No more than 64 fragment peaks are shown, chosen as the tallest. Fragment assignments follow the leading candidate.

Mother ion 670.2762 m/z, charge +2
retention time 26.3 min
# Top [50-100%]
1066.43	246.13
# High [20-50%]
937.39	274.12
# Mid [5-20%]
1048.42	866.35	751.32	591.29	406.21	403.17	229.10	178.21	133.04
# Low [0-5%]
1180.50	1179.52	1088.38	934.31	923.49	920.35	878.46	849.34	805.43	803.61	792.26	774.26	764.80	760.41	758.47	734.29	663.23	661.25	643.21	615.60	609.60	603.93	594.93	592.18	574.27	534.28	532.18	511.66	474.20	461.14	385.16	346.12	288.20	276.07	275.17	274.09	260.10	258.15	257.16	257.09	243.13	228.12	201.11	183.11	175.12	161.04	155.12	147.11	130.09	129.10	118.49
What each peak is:
129.10 y1-H2O
130.09 y1-NH3
133.04 a1
147.11 y1
243.13 internal-IE
246.13 a2
257.16 y2-H2O
258.15 y2-NH3
260.10 internal-QM
274.12 b2
275.17 y2
276.07 internal-DC[+57.0215]
346.12 internal-C[+57.0215]GQ
385.16 b3-H2O
403.17 b3
406.21 y3
461.14 internal-DC[+57.0215]GQ
474.20 b4
534.28 y4
574.27 y5-NH3
591.29 y5
734.29 y6-NH3
751.32 y6
866.35 y7
937.39 y8
1048.42 y9-H2O
1066.43 y9
1179.52 y10
Sequences that fit: {"C[+57.0215]IEADC[+57.0215]GQMQK": "firm, 99%"}
Mods: carbamidomethylation on C1 and carbamidomethylation on C6
Formula: C51H86N16O20S3
Bond coverage: 10 of 10
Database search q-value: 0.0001
Source protein: Complement C5 (C5, F7GHV1)
Residues: 1527-1537
Observed mass: 1338.538 Da
Order taken from the database: none

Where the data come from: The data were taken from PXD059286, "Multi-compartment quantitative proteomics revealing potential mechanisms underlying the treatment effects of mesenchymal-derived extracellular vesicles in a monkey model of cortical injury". This one is from Macaca mulatta. Recorded for this sample: material: depleted plasma; health: cortical injury of primary motor cortex; time: 14 days after injury (before second infusion). Digestion enzyme: trypsin. The instrument was Orbitrap Fusion Lumos, and the fragmentation method was HCD.